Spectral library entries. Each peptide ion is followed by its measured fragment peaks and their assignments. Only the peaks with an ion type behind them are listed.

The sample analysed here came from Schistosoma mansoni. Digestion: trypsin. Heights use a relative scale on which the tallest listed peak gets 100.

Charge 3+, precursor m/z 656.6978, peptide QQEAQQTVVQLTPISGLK
1055.645,52 y10
956.574,30 y9
939.552,34 y9-17
828.516,53 y8
814.368,12 b7
797.348,12 b7-17
796.357,27 b7-18
715.434,58 y7
614.386,100 y6
585.260,17 b5
567.252,11 b5-18
468.281,8 int. PISGL
457.204,10 b4
440.287,9 int. VVQL
440.178,9 b4-17
439.193,11 b4-18
404.250,31 y4
369.140,15 b3-17
355.198,9 int. PISG
317.218,7 y3
257.124,7 b2
242.150,7 int. QL
240.098,25 b2-17
228.134,21 int. VQ
215.139,9 int. LT
201.123,12 int. TV
187.144,10 int. LT-28
173.129,11 int. TV-28
147.112,11 y1
Posterior probability: 99%

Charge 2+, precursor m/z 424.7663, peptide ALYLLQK
664.404,29 y5
518.299,2 int. YLLQ
501.340,22 y4
390.238,7 int. LYL
388.256,21 y3
371.233,1 y3-17
348.193,2 b3
277.155,20 int. LY
275.172,13 y2
258.145,18 y2-17
257.161,9 y2-18
249.160,18 int. LY-28
242.150,11 int. LQ
227.176,3 int. LL
199.181,2 int. LL-28
185.128,14 b2
157.133,76 a2
147.113,9 y1
136.076,35 imm Y
130.087,5 y1-17
129.103,12 y1-18
101.071,5 imm Q
86.097,100 imm L/I
84.082,8 imm K-17
84.045,4 imm Q-17
Posterior probability: 99%

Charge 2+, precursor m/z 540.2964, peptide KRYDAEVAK
1079.585,31 parent
951.486,6 y8
933.477,44 b8
905.486,34 a8
862.440,53 b7
763.373,100 b6
746.345,4 b6-17
745.364,3 b6-18
735.379,10 a6
634.331,8 b5
563.294,19 b4
517.300,5 y5
382.191,3 b6^2
317.219,10 y3
300.156,1 int. AEV
268.177,3 b2-17
218.150,35 y2
201.124,2 y2-17
201.087,1 int. AE
200.140,9 y2-18
147.113,49 y1
130.086,35 y1-17
129.102,46 y1-18
112.087,2 imm R-17
102.055,2 imm E
101.108,2 a1
84.081,49 imm K-17
84.045,1 imm E-18
Posterior probability: 99%